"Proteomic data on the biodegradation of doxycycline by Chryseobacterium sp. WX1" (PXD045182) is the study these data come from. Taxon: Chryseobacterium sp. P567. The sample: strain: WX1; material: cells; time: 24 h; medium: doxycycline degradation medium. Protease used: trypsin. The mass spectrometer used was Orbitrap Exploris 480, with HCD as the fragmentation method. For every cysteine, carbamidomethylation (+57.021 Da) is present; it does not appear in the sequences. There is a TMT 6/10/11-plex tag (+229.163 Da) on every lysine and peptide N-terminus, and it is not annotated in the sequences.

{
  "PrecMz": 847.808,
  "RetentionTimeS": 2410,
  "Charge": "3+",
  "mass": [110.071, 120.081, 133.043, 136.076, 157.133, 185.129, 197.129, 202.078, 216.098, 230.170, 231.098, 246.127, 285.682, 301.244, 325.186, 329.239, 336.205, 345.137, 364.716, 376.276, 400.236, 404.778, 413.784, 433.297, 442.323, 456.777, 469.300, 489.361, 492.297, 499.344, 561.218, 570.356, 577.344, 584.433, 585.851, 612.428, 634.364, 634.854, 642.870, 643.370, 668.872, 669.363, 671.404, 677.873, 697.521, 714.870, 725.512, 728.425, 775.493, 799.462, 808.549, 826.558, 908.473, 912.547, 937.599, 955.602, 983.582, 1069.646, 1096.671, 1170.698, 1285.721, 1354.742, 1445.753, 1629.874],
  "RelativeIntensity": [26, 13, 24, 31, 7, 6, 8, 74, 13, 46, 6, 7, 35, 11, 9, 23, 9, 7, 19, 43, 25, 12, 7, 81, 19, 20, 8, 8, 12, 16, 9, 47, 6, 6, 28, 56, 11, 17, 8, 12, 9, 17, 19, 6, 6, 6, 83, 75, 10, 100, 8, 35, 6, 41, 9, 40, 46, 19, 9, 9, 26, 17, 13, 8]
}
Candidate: VLGLITENTDCIAIAGTHGK, firm
Modifications: only the fixed ones
Monoisotopic mass: 2540.4038 Da
Share of listed intensity explained: 76%
Bonds covered: 19 of 19
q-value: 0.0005
Protein match: UDP-N-acetylmuramate--L-alanine ligase (murC, A0A411DSA8)
Observed mass: 2540.402 Da
Fragment matches: {"110.071": "Imm-H", "133.043": "Imm-C(cam)", "157.133": "internal-IA-CO", "185.129": "internal-IA", "216.098": "internal-NT", "230.170": "intact tag", "231.098": "internal-TE", "285.682": "y3^2", "301.244": "a1", "329.239": "b1", "336.205": "y4^2", "364.716": "y5^2", "376.276": "y1", "400.236": "y6^2", "433.297": "y2", "442.323": "b2", "456.777": "y7^2", "492.297": "y8^2", "499.344": "b3", "570.356": "y3", "584.433": "a4", "612.428": "b4", "671.404": "y4", "697.521": "a5", "725.512": "b5", "728.425": "y5", "799.462": "y6", "808.549": "b6-H2O", "826.558": "b6", "912.547": "y7", "937.599": "b7-H2O", "955.602": "b7", "983.582": "y8", "1069.646": "b8", "1096.671": "y9", "1170.698": "b9", "1285.721": "b10", "1445.753": "b11", "1629.874": "b13"}